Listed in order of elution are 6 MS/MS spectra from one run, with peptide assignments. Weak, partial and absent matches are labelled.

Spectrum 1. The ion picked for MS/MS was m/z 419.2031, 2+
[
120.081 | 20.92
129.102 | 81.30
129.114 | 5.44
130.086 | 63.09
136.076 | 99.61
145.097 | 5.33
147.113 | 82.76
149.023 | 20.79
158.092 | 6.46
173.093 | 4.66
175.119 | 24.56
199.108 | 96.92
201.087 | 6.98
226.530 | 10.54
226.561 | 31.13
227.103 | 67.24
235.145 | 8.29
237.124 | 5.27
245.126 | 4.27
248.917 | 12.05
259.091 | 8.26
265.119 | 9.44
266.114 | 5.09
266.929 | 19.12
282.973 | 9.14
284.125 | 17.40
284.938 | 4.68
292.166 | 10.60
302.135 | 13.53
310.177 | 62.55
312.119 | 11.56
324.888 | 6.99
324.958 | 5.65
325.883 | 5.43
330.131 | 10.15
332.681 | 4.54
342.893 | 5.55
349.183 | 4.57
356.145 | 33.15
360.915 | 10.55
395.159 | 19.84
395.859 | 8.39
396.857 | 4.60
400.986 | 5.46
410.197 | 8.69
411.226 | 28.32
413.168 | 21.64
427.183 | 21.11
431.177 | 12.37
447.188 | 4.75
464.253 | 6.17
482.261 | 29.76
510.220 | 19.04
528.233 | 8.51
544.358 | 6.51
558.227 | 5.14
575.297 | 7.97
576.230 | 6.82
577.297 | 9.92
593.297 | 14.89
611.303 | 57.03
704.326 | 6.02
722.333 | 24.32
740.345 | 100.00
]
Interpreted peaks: y1 at 147.113 | y2 at 310.177 | y3 at 411.226 | y4 at 482.261 | y5 at 611.303 | y6 at 740.345 | b2 at 227.103 | b3 at 356.145 | b4 at 427.183 | b5 at 528.233 | y1-H2O at 129.102 | y1-NH3 at 130.086 | y2-H2O at 292.166 | y4-H2O at 464.253 | y5-H2O at 593.297 | y6-H2O at 722.333 | b5-H2O at 510.220 | a2 at 199.108 | parent-H2O++ at 410.197 | AT-CO internal at 145.097 | AT internal at 173.093 | EA internal at 201.087 | TY-CO internal at 237.124 | EE internal at 259.091 | TY internal at 265.119 | EAT-H2O internal at 284.125 | EAT internal at 302.135 | EEA-H2O internal at 312.119 | EEA internal at 330.131 | EEAT internal at 431.177 | Imm-Y at 136.076
Match: PEEATYK
Probability: 99%
Chemical formula: C37H56N8O14
Cleavages seen: 6 of 6
Specificity: one end was not made by the enzyme
Residues whose order the peaks leave open: none

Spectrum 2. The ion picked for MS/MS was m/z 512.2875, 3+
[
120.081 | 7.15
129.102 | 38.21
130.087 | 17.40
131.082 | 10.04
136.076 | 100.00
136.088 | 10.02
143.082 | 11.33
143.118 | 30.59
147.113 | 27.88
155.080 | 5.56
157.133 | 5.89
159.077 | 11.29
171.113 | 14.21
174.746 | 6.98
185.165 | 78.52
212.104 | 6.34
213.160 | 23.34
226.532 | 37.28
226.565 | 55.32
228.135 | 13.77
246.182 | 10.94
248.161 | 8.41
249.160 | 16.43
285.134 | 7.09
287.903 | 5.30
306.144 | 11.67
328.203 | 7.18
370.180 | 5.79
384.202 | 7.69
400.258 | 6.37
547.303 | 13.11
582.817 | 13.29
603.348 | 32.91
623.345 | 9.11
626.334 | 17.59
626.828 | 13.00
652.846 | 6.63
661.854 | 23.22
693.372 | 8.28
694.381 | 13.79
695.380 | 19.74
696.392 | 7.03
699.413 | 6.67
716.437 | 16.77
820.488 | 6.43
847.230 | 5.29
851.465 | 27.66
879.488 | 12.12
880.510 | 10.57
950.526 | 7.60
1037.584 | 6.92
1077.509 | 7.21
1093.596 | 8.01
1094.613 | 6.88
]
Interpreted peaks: none
Match: no confident match

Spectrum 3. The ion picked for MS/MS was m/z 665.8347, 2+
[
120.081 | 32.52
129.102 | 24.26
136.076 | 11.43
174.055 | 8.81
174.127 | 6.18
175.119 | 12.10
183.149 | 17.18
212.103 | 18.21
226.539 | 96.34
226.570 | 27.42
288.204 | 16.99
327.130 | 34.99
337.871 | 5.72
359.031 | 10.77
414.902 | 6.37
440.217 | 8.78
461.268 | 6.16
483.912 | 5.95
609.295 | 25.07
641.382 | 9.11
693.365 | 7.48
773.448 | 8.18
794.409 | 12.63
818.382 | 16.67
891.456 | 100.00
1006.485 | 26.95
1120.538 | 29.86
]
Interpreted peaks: none
Match: no reliable match

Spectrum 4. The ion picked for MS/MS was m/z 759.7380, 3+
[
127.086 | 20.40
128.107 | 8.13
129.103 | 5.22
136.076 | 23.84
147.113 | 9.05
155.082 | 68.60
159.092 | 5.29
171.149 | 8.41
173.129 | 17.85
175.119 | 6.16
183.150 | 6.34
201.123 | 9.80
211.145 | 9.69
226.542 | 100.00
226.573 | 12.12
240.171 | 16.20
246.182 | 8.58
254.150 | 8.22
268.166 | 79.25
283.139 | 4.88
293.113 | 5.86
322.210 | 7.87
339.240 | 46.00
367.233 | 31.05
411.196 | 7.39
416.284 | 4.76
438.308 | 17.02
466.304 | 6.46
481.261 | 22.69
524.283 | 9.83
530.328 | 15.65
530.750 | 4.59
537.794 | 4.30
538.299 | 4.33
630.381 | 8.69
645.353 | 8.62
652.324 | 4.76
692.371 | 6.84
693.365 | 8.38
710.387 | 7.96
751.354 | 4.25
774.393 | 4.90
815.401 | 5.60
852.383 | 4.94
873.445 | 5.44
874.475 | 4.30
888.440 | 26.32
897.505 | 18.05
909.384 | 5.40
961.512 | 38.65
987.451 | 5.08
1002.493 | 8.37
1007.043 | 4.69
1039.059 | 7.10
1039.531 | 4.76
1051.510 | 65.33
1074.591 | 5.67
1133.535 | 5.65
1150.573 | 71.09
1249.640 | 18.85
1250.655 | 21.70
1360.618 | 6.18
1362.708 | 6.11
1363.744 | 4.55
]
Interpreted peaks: y1 at 147.113 | y6 at 630.381 | y9 at 961.512 | y9++ at 481.261 | y10 at 1074.591 | y10++ at 537.794 | b2 at 201.123 | y1-H2O at 129.103 | a2 at 173.129 | Imm-Y at 136.076 | y10++ M+1 at 538.299
Match: VTPGQQISVYELPSM(ox)GLQGKK selected as M+1
Probability: 70%
Runners-up: none of these (30%)

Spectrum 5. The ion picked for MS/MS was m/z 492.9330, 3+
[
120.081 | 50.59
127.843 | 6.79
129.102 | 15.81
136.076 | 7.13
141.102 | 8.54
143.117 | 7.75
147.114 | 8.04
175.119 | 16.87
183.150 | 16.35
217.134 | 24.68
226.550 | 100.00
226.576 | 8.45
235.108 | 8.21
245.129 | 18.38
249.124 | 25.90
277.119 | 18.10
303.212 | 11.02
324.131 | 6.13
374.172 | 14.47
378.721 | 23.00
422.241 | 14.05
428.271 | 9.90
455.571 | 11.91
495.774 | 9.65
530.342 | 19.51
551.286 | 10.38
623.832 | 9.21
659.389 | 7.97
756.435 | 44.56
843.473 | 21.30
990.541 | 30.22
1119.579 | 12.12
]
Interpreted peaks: none
Match: not identified

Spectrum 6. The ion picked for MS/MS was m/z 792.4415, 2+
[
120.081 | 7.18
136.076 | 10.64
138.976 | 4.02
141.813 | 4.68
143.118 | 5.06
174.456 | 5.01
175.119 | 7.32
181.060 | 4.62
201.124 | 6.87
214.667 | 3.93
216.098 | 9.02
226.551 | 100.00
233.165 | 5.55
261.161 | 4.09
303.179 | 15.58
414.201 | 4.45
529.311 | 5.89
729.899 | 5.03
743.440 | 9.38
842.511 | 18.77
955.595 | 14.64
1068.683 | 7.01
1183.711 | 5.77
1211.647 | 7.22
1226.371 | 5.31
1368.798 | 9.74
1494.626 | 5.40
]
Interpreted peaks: y1 at 175.119 | y2 at 303.179 | y6 at 743.440 | y7 at 842.511 | y8 at 955.595 | y9 at 1068.683 | y10 at 1183.711 | y12 at 1368.798 | b2 at 216.098 | GQDL internal at 414.201
Match: SQGQDLIVVLLDQR
Probability: 99%
Chemical formula: C68H118N20O23
Cleavages seen: 8 of 13
Specificity: one end was not made by the enzyme
Residues whose order the peaks leave open: S1-Q2, G3-Q4, V9-D12

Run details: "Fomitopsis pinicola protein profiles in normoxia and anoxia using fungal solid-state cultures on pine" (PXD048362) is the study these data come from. The sample originates from Fomitopsis pinicola. Proteolysis was carried out with trypsin. Instrument for these spectra: Orbitrap Exploris 480.